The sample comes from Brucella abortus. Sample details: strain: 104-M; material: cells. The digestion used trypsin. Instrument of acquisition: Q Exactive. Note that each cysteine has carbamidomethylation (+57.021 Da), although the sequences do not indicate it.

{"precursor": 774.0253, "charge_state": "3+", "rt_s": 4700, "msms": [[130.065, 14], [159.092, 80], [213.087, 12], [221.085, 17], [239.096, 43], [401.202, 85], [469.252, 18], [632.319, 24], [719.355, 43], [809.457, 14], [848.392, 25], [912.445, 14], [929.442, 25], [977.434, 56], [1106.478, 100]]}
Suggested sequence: YGPQGTPVEWVEEESYFFR - probable, 90%
Modifications: none
Error: +2.4 ppm
Share of listed intensity explained: 65%
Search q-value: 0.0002
From protein: Methionine--tRNA ligase (metG, Q57DD3)
Residues: 149-167
Neutral mass: 2319.054 Da
Labelled peaks: 1106.478 is y8, 159.092 is imm W, 977.434 is y7, 719.355 is y5, 929.442 is b9, 848.392 is y6, 632.319 is y4, 469.252 is y3